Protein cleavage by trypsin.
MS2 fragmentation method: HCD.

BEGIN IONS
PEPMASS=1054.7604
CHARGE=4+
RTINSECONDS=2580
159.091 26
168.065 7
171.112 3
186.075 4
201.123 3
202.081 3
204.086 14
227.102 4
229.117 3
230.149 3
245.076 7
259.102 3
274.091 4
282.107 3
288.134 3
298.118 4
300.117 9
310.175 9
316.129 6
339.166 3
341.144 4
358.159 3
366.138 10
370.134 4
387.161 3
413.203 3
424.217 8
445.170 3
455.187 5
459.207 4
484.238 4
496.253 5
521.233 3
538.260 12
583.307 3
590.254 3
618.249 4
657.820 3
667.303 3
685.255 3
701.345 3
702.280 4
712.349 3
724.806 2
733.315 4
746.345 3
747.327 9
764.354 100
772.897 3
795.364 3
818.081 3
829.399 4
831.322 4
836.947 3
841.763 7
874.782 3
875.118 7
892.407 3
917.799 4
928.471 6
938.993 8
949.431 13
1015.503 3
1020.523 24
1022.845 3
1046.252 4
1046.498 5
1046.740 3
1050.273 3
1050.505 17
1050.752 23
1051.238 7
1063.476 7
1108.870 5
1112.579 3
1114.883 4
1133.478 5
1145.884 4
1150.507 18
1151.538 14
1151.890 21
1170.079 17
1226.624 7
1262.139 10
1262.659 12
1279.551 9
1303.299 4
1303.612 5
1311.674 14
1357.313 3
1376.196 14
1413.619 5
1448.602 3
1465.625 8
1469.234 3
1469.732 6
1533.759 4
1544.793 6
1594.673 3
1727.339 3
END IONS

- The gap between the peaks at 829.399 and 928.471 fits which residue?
  It works out to 99.072, which fits valine (V) (residue mass 99.068).

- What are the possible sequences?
  DELTKNQVSLTCLVKGFYPSDIAVEWESNGQPENNYK (prob. 0.99)

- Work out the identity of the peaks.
  159.091 immonium W | 171.112 internal AV | 201.123 internal SL | 202.081 internal SN | 227.102 internal PE | 229.117 internal DI | 230.149 internal TK | 245.076 b2 | 259.102 internal SNG | 282.107 internal PSD-H2O | 288.134 internal EW-CO | 298.118 internal EW-H2O | 300.117 internal PSD | 310.175 y2 | 316.129 internal EW | 341.144 internal PEN | 358.159 b3 | 387.161 internal SNGQ | 413.203 internal PSDI | 424.217 y3 | 445.170 internal EWE | 455.187 internal PENN | 459.207 b4 | 484.238 internal PSDIA | 496.253 internal KGFY | 521.233 y4-NH3 | 538.260 y4 | 583.307 internal PSDIAV | 618.249 internal PENNY | 657.820 b12-H2O²⁺ | 667.303 y5 | 701.345 b6 | 724.806 y12-NH3²⁺ | 733.315 y12²⁺ | 746.345 y6-H2O | 747.327 y6-NH3 | 764.354 y6 | 772.897 b14²⁺ | 818.081 b22³⁺ | 829.399 b7 | 836.947 b15²⁺ | 841.763 b23³⁺ | 874.782 b24³⁺ | 875.118 b24³⁺ M+1 | 892.407 y7 | 917.799 b25³⁺ | 928.471 b8 | 938.993 b17²⁺ | 949.431 y8 | 1015.503 b9 | 1020.523 b18²⁺ | 1022.845 b27³⁺ | 1050.505 prec-NH3⁴⁺ | 1050.752 prec-NH3⁴⁺ M+1 | 1063.476 y9 | 1108.870 b30³⁺ | 1133.478 y10-NH3 | 1150.507 y10 | 1170.079 b21²⁺ | 1226.624 b22²⁺ | 1262.139 b23²⁺ | 1279.551 y11 | 1311.674 b24²⁺ | 1357.313 b36³⁺ | 1376.196 b25²⁺ | 1448.602 y12-NH3 | 1465.625 y12 | 1469.234 b26²⁺ | 1469.732 b26²⁺ M+1 | 1533.759 b27²⁺ | 1544.793 b14 | 1594.673 y13